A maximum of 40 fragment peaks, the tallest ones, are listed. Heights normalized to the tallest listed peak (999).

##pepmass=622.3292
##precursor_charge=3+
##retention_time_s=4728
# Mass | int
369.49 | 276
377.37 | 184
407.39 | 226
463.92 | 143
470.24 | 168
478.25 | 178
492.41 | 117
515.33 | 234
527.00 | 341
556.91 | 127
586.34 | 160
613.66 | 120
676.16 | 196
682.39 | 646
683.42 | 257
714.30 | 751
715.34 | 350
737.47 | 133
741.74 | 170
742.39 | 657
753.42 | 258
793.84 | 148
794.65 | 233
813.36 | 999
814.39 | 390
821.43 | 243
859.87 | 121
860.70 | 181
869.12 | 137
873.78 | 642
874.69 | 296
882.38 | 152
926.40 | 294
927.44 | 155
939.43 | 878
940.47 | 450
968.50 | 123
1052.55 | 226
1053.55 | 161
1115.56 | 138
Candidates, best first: {"RGWDAQVLGEAPYKFK": "99%"}
Molecular formula: C87H129N23O23
Precursor error: +1.4 ppm
Intensity explained: 68%
Bond coverage: 9 of 15
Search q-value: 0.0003
Protein: 2,3-bisphosphoglycerate-independent phosphoglycerate mutase (KIW84_033850, A0A9D5B3P8)
Observed mass: 1863.966 Da
Fragment ions: 682.39: y5, 753.42: y6, 377.37: y6^2, 882.38: y7, 939.43: y8, 470.24: y8^2, 1052.55: y9, 527.00: y9^2, 676.16: y12^2, 515.33: b4, 586.34: b5, 714.30: b6, 813.36: b7, 407.39: b7^2, 926.40: b8, 463.92: b8^2, 492.41: b9^2, 556.91: b10^2, 859.87: b15^2, 683.42: y5 isotope, 715.34: b6 isotope, 814.39: b7 isotope, 927.44: b8 isotope, 940.47: y8 isotope, 1053.55: y9 isotope

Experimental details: Organism(s): Lathyrus oleraceus. Experimental condition: strain: k-3358 (low responsive); material: root; treatment: non-inoculated control; time: 4 weeks growth; medium: non-sterile soil. Peptides were produced with trypsin as the protease. Spectra were recorded on LTQ Orbitrap using CID fragmentation. Fragment tolerance: 0.5 m/z.